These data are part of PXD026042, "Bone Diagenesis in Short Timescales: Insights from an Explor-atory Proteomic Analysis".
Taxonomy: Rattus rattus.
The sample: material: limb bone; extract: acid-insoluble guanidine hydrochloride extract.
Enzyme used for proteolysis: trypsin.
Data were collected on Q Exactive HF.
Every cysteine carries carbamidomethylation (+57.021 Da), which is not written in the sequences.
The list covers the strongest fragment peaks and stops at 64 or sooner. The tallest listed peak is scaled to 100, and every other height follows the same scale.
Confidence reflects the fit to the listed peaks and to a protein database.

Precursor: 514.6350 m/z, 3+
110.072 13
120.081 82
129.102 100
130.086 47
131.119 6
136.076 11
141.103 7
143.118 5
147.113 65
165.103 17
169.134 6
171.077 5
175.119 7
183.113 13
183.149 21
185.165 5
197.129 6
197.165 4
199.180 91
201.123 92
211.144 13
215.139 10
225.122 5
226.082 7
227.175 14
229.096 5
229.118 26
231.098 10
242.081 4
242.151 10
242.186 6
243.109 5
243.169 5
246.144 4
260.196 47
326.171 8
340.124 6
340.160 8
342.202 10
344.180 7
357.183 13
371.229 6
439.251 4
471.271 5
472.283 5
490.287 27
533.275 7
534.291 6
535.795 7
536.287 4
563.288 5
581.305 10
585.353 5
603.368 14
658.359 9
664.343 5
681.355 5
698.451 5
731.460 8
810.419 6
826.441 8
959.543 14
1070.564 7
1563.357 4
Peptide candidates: {"LLDLQNNKITEIK": "99%"}
PTMs: none
Molecular formula: C68H120N18O22
Calculated monoisotopic mass: 1540.8825 Da
Precursor mass error: +0.5 ppm
Explained intensity: 49%
Peaks accounted for:
110.072 13 ?
120.081 82 ?
129.102 100 y1-H2O
130.086 47 y1-NH3
131.119 6 ?
136.076 11 ?
141.103 7 ?
143.118 5 ?
147.113 65 y1
165.103 17 ?
169.134 6 ?
171.077 5 ?
175.119 7 ?
183.113 13 ?
183.149 21 ?
185.165 5 ?
197.129 6 ?
197.165 4 ?
199.180 91 a2
201.123 92 ?
211.144 13 ?
215.139 10 ?
225.122 5 ?
226.082 7 ?
227.175 14 b2
229.096 5 ?
229.118 26 ?
231.098 10 ?
242.081 4 ?
242.151 10 ?
242.186 6 y2-H2O
243.109 5 ?
243.169 5 y2-NH3
246.144 4 ?
260.196 47 y2
326.171 8 int ITE-H2O
340.124 6 ?
340.160 8 ?
342.202 10 b3
344.180 7 int ITE
357.183 13 ?
371.229 6 y3-H2O
439.251 4 ?
471.271 5 y8-H2O 2+
472.283 5 ?
490.287 27 y4
533.275 7 ?
534.291 6 ?
535.795 7 y9-NH3 2+
536.287 4 ?
563.288 5 ?
581.305 10 ?
585.353 5 ?
603.368 14 y5
658.359 9 y11 2+
664.343 5 ?
681.355 5 ?
698.451 5 ?
731.460 8 y6
810.419 6 ?
826.441 8 ?
959.543 14 y8
1070.564 7 ?
1563.357 4 ?